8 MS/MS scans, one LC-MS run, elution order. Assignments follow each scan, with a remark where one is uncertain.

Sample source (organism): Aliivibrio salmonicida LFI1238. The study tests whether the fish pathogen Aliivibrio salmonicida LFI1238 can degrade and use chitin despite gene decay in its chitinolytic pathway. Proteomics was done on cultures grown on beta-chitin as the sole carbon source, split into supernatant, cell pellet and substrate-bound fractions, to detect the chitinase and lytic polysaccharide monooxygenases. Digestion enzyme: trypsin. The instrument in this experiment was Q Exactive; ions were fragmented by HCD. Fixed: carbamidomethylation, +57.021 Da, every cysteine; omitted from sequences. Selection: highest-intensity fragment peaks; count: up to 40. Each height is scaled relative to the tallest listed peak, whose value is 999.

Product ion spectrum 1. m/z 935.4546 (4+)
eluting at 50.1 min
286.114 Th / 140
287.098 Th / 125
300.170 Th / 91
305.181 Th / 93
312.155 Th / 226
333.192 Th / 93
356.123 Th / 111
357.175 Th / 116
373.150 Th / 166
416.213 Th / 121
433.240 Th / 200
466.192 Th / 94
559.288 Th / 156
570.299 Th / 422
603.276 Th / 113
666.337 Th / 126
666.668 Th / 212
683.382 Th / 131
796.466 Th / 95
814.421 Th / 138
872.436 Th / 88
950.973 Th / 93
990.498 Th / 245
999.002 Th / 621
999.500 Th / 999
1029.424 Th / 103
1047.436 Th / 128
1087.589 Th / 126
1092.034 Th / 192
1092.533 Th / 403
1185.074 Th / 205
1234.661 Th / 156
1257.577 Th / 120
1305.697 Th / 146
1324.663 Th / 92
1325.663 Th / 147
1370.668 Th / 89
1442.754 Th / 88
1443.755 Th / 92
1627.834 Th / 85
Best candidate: N[Deamidated]GNPVDYQTGPIIWGEPGTNGQHAFYQLIHQGTK
Confidence in the match: favoured, 70%
Runners-up: NGN[Deamidated]PVDYQTGPIIWGEPGTNGQHAFYQLIHQGTK (outside chance, 10%); other (outside chance, 20%)
The peaks do not settle the modification site.
Peak assignments, assuming the first: 305.181 = y(3), 433.240 = y(4), 570.299 = y(5), 683.382 = y(6), 796.466 = y(7), 1087.589 = y(9), 1234.661 = y(10), 1305.697 = y(11), 1442.754 = y(12), 1627.834 = y(14), 814.421 = y(14) 2+, 999.002 = y(18) 2+, 666.337 = y(18) 3+, 1092.034 = y(20) 2+, 1185.074 = y(21) 2+, 287.098 = b(3), 1047.436 = b(10), 1257.577 = b(12), 1370.668 = b(13), 416.213 = y(4)-NH3, 333.192 = y(6)-H2O 2+, 990.498 = y(18)-NH3 2+, 466.192 = b(5)-NH3, 1029.424 = b(10)-H2O, 300.170 = int IW, 312.155 = int PVD, 373.150 = int WGE, 603.276 = int PVDYQ, 666.668 = y(18) 3+ iso1, 999.500 = y(18) 2+ iso1, 1092.533 = y(20) 2+ iso1, 1443.755 = y(12) iso1

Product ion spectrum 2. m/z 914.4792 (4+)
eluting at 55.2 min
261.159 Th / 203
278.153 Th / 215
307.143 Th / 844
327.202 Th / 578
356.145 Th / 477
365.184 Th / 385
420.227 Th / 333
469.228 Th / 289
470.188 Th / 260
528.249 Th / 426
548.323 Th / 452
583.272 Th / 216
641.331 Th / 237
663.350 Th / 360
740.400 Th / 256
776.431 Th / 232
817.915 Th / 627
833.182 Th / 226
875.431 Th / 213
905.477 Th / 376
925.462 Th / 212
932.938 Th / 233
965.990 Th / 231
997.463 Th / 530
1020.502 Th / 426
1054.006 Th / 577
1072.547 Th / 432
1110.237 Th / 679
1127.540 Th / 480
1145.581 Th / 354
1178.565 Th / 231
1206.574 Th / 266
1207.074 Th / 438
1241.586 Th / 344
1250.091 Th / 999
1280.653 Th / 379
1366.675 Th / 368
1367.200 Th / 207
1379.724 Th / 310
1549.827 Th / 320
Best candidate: LVNPEELKEQAIFNVENHGIVFIDEIDKICK selected as M+1
Confidence in the match: favoured, 80%
Runners-up: LVNPEELKEQAIFNVEN[Deamidated]HGIVFIDEIDKICK (outside chance, 5%); other (outside chance, 15%)
A deamidated peptide is hard to tell from a heavier isotope of the unmodified one.
Peak assignments, assuming the first: 307.143 = y(2), 420.227 = y(3), 548.323 = y(4), 663.350 = y(5), 776.431 = y(6), 905.477 = y(7), 1020.502 = y(8), 1280.653 = y(10), 1379.724 = y(11), 1549.827 = y(13), 1145.581 = y(19) 2+, 327.202 = b(3), 1072.547 = b(19)-H2O 2+, 356.145 = int PEE, 469.228 = int PEEL, 470.188 = int NPEE

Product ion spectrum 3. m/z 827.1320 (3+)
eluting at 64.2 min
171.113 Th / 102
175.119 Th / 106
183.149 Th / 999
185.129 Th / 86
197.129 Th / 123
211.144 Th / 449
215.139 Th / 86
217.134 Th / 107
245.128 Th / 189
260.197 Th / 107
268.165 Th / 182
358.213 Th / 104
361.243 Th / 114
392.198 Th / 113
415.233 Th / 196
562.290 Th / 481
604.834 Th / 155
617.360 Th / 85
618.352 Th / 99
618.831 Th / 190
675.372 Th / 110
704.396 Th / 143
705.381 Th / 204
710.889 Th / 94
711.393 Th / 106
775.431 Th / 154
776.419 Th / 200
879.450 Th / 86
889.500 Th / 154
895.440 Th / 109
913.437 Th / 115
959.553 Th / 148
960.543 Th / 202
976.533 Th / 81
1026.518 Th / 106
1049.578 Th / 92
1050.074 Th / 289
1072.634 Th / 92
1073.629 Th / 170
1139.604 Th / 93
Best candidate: GLPIFGICLGHQILALASGAQ[Deamidated]TIK
Confidence in the match: favoured, 65%
Runners-up: GLPIFGICLGHQ[Deamidated]ILALASGAQTIK (outside chance, 10%); other (outside chance, 25%)
The peaks do not settle the modification site.
Peak assignments, assuming the first: 260.197 = y(2), 361.243 = y(3), 618.352 = y(6), 705.381 = y(7), 776.419 = y(8), 889.500 = y(9), 960.543 = y(10), 1073.629 = y(11), 976.533 = y(19) 2+, 1050.074 = y(20) 2+, 171.113 = b(2), 268.165 = b(3), 358.213 = int PIF, 415.233 = int PIFG

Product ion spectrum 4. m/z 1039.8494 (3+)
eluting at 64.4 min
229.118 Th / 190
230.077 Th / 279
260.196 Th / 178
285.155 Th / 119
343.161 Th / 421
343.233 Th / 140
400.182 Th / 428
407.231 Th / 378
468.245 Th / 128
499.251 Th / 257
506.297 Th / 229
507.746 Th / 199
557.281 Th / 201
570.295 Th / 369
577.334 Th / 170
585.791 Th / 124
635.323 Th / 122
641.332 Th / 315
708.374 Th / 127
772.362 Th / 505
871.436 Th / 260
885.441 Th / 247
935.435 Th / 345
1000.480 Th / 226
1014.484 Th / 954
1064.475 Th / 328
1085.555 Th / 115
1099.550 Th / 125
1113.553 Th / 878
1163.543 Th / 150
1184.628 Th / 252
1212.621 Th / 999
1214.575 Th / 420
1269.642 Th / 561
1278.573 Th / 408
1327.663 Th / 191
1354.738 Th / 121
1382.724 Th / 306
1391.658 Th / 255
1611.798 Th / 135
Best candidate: ASVERNDIEVVGINDLIDVEYMAYM[Oxidation]LK selected as M+2
Confidence in the match: secure, 98%
Theoretical neutral mass: 3114.5253 Da
Residues the ladder does not order: A1-D7, N14-D15, Y21-M22, L26-K27
Peak assignments: 260.196 = y(2), 407.231 = y(3), 570.295 = y(4), 641.332 = y(5), 935.435 = y(7), 1064.475 = y(8), 1163.543 = y(9), 1278.573 = y(10), 1391.658 = y(11), 772.362 = b(7), 885.441 = b(8), 1014.484 = b(9), 507.746 = b(9) 2+, 1113.553 = b(10), 557.281 = b(10) 2+, 1212.621 = b(11), 1269.642 = b(12), 635.323 = b(12) 2+, 1382.724 = b(13), 1611.798 = b(15), 343.233 = y(3)-CH4SO, 506.297 = y(4)-CH4SO, 577.334 = y(5)-CH4SO, 708.374 = y(6)-CH4SO, 871.436 = y(7)-CH4SO, 1000.480 = y(8)-CH4SO, 1099.550 = y(9)-CH4SO, 1214.575 = y(10)-CH4SO, 1327.663 = y(11)-CH4SO, 1085.555 = a(10), 1184.628 = a(11), 1354.738 = a(13), 229.118 = int VE, 230.077 = int ND, 285.155 = int GIN, 343.161 = int NDI, 400.182 = int GIND

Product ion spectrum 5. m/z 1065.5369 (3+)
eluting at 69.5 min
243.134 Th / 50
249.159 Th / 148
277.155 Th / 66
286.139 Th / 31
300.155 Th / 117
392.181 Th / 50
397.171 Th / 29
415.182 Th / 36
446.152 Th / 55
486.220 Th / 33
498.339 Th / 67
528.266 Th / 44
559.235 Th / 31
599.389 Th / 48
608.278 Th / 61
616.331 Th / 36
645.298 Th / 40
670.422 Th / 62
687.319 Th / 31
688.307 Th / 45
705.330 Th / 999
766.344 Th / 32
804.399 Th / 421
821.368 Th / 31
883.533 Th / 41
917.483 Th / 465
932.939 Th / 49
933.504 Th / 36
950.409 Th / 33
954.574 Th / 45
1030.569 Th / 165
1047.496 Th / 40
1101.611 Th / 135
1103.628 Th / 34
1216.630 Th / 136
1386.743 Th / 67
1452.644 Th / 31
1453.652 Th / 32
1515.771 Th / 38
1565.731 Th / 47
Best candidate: YIDSQDVESKGTEILEGLDAILVPGGFGDR selected as M+1
Confidence in the match: secure, 99%
Theoretical neutral mass: 3192.5827 Da
Residues the ladder does not order: Y1-I2, S4-V7, S9-E13, G25-R30
Peak assignments: 608.278 = y(6), 705.330 = y(7), 804.399 = y(8), 917.483 = y(9), 1030.569 = y(10), 1101.611 = y(11), 1216.630 = y(12), 1386.743 = y(14), 1515.771 = y(15), 277.155 = b(2), 392.181 = b(3), 821.368 = b(7), 950.409 = b(8), 1452.644 = b(13), 1565.731 = b(14), 932.939 = b(17) 2+, 687.319 = y(7)-H2O, 688.307 = y(7)-NH3, 249.159 = a(2), 243.134 = int EI, 286.139 = int GLD, 300.155 = int LEG, 415.182 = int EGLD, 446.152 = int DSQD, 1453.652 = b(13) iso1

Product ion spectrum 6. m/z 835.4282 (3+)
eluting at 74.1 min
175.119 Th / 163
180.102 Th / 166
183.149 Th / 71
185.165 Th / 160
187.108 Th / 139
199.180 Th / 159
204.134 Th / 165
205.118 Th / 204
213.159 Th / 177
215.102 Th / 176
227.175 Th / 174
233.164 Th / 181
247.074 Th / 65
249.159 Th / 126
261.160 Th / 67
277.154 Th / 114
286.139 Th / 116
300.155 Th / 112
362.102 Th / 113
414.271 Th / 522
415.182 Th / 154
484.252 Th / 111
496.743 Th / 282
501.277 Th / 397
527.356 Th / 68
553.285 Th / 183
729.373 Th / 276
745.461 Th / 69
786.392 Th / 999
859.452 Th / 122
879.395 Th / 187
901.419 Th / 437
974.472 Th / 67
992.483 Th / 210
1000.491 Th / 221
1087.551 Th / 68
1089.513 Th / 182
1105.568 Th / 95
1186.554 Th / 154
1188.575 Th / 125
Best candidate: IMSM[Oxidation]VDSVLLIVDAVDGPMPQTR selected as M+1
Confidence in the match: uncertain, 50%
Runners-up: IM[Oxidation]SMVDSVLLIVDAVDGPMPQTR selected as M+1 (uncertain, 40%)
The peaks do not settle the modification site.
Peak assignments, assuming the first: 175.119 = y(1), 501.277 = y(4), 729.373 = y(6), 786.392 = y(7), 901.419 = y(8), 1000.491 = y(9), 1186.554 = y(11), 879.395 = b(8), 992.483 = b(9), 1105.568 = b(10), 484.252 = y(4)-NH3, 974.472 = b(9)-H2O, 1087.551 = b(10)-H2O, 185.165 = int VL-CO, 187.108 = int SV, 199.180 = int LL-CO, 213.159 = int VL, 215.102 = int VD, 227.175 = int LL, 286.139 = int VDA

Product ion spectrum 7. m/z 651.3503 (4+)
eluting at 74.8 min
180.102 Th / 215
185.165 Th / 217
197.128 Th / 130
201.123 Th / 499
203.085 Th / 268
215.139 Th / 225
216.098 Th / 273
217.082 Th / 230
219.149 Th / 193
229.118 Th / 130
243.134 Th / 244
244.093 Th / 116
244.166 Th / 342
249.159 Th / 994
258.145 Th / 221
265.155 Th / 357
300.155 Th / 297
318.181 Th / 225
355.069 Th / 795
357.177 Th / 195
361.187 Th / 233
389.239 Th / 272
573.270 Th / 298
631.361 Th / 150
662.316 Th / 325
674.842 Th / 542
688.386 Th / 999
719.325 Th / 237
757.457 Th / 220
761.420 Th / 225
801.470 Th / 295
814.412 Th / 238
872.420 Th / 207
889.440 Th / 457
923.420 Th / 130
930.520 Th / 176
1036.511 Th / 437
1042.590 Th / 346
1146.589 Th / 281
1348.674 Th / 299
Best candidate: AMLQDIAALTAGSVISEEIGLELEK selected as M+1
Confidence in the match: probable, 90%
Theoretical neutral mass: 2600.3619 Da
Residues the ladder does not order: A1-M2, L3-A8, L9-I15, S16-E17, L21-E22, L23-K25
Peak assignments: 389.239 = y(3), 631.361 = y(5), 688.386 = y(6), 801.470 = y(7), 930.520 = y(8), 1146.589 = y(10), 203.085 = b(2), 814.412 = b(8), 258.145 = y(2)-H2O, 216.098 = int AGS, 300.155 = int DIA, 357.177 = int LQD

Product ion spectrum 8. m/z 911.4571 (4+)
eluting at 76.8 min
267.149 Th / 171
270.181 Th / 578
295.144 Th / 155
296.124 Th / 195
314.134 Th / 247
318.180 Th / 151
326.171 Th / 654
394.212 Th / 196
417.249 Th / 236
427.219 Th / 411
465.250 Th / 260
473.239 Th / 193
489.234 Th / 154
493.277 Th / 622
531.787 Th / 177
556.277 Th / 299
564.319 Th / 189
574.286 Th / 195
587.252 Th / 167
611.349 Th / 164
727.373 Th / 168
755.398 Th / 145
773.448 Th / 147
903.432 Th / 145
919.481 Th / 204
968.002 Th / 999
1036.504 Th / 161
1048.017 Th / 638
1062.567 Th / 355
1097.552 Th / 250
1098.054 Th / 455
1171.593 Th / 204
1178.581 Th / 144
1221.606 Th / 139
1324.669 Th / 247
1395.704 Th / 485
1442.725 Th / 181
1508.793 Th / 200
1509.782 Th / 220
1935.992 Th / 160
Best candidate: AVVFFYPLDFTFVCPSELIAFDNRLADFQAK selected as M+2
Confidence in the match: probable, 90%
Theoretical neutral mass: 3639.8112 Da
Residues the ladder does not order: A1-V3, P7-F10, T11-F12, S16-L18, F21-D22, N23-D27, F28-K31
Peak assignments: 493.277 = y(4), 1062.567 = y(9), 531.787 = y(9) 2+, 1324.669 = y(11), 1395.704 = y(12), 1508.793 = y(13), 919.481 = y(16) 2+, 968.002 = y(17) 2+, 1048.017 = y(18) 2+, 1097.552 = y(19) 2+, 1221.606 = y(21) 2+, 270.181 = b(3), 417.249 = b(4), 564.319 = b(5), 727.373 = b(6), 267.149 = int FF-CO, 295.144 = int FF, 296.124 = int PSE-H2O, 314.134 = int PSE, 326.171 = int PLD, 394.212 = int VFF, 427.219 = int PSEL, 473.239 = int PLDF, 489.234 = int YPLD, 574.286 = int PLDFT, 1098.054 = y(19) 2+ iso1